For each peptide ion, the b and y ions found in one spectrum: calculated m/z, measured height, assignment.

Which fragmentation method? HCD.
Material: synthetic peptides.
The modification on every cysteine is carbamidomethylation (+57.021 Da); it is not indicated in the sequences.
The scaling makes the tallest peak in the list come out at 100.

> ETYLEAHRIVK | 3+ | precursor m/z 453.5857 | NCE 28
147.113 13 y1
231.098 3 b2
246.181 5 y2
258.187 2 y4²⁺
326.716 10 y5²⁺
359.265 2 y3
362.235 35 y6²⁺
426.756 67 y7²⁺
483.298 100 y8²⁺
515.366 6 y4
564.830 71 y9²⁺
606.822 3 b10²⁺
615.354 13 y10²⁺
652.425 10 y5
723.462 14 y6
852.505 13 y7
965.589 3 y8

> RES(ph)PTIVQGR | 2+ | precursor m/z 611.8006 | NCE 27
175.119 3 y1
232.140 4 y2
286.151 14 b2
360.199 4 y3
453.149 18 b3
459.267 9 y4
764.334 3 b6
770.452 100 y7
863.402 4 b7
937.450 5 y8
991.461 4 b8
1048.482 1 b9
1066.493 2 y9

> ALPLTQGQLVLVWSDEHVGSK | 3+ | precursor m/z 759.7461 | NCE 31
147.113 7 y1
185.128 19 b2
234.145 2 y2
282.181 9 b3
291.166 16 y3
390.235 10 y4
429.701 5 y8²⁺
522.741 24 y9²⁺
527.294 14 y5
572.275 10 y10²⁺
628.817 5 y11²⁺
656.336 15 y6
678.351 2 y12²⁺
771.363 22 y7
827.433 8 y15²⁺
858.395 61 y8
891.463 3 y16²⁺
922.536 3 b9
941.987 12 y17²⁺
998.529 4 y18²⁺
1021.604 2 b10
1044.474 100 y9
1047.055 18 y19²⁺
1143.543 42 y10
1256.627 36 y11
1355.695 12 y12
1468.779 6 y13
1653.859 3 y15

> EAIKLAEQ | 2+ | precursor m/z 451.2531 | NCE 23
147.076 100 y1
201.087 17 b2
276.119 23 y2
314.171 7 b3
347.156 10 y3
351.213 8 y6²⁺
386.732 2 y7²⁺
442.266 24 b4
460.240 12 y4
555.350 11 b5
588.335 49 y5
626.387 8 b6
701.419 41 y6
755.430 19 b7

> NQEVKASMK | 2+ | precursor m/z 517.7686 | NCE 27
147.113 29 y1
243.109 60 b2
278.153 8 y2
365.185 12 y3
372.151 27 b3
396.718 5 y7²⁺
436.222 27 y4
460.747 32 y8²⁺
471.220 13 b4
564.317 23 y5
663.386 42 y6
670.352 6 b6
757.384 7 b7
792.428 100 y7
888.424 9 b8
920.487 4 y8

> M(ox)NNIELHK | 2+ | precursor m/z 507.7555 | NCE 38
147.113 60 y1
262.086 64 b2
284.172 100 y2
376.129 31 b3
397.256 43 y3
489.213 11 b4
526.298 59 y4
639.382 42 y5
753.425 35 y6
867.468 14 y7

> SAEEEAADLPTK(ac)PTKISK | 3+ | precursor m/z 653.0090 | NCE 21
159.076 33 b2
288.119 17 b3
337.216 1 y6²⁺
417.162 11 b4
521.319 12 y9²⁺
546.204 7 b5
577.861 16 y10²⁺
617.241 6 b6
635.374 27 y11²⁺
670.893 39 y12²⁺
673.424 3 y6
688.278 3 b7
706.411 56 y13²⁺
770.933 59 y14²⁺
803.305 3 b8
835.454 80 y15²⁺
899.975 100 y16²⁺
935.494 3 y17²⁺
1041.630 5 y9
1154.714 1 y10

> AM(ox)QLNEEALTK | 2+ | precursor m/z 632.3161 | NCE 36
147.113 42 y1
219.080 93 b2
248.160 100 y2
347.138 70 b3
361.245 50 y3
432.282 65 y4
460.222 9 b4
523.280 2 y9²⁺
561.324 43 y5
574.265 3 b5
596.798 2 y10²⁺
690.367 33 y6
703.308 2 b6
804.410 94 y7
832.351 2 b7
903.388 2 b8
917.494 62 y8
1045.552 49 y9

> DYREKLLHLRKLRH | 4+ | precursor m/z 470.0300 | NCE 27
156.077 50 y1
395.928 50 y9³⁺
403.214 50 b6²⁺
411.775 25 y6²⁺
480.304 75 y7²⁺
536.846 100 y8²⁺
593.388 50 y9²⁺

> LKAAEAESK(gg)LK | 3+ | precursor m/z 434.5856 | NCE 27
147.113 18 y1
242.186 17 b2
257.155 4 b5²⁺
260.197 27 y2
292.674 11 b6²⁺
313.223 6 b3
357.195 5 b7²⁺
359.708 6 y5²⁺
502.335 28 y3
513.303 20 b5
521.780 6 b9²⁺
530.785 5 y9²⁺
584.340 36 b6
589.367 100 y4
594.833 24 y10²⁺
713.383 12 b7
718.409 27 y5
789.446 18 y6

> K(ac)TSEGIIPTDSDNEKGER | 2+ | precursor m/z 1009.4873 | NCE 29
175.119 1 y1
272.160 8 b2
359.193 5 b3
361.183 3 y3
488.235 7 b4
489.278 4 y4
545.257 4 b5
624.279 5 y11²⁺
658.341 12 b6
680.821 2 y12²⁺
732.363 6 y6
771.425 7 b7
873.911 2 y16²⁺
934.422 12 y8
1049.449 3 y9
1247.550 100 y11
1360.634 21 y12
1473.718 2 y13
1530.740 7 y14

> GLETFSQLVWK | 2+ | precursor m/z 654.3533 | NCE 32
147.113 27 y1
171.113 58 b2
300.155 11 b3
333.192 100 y2
401.203 9 b4
432.261 28 y3
545.345 17 y4
673.403 5 y5
760.435 43 y6
876.446 2 b8
907.504 28 y7
1008.551 30 y8
1137.594 12 y9

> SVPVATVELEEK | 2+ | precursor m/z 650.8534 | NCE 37
147.113 12 y1
187.108 16 b2
276.155 28 y2
284.160 5 b3
405.198 20 y3
518.282 34 y4
557.803 13 y10²⁺
647.325 27 y5
746.393 19 y6
847.441 30 y7
918.478 100 y8
1017.546 27 y9
1114.599 15 y10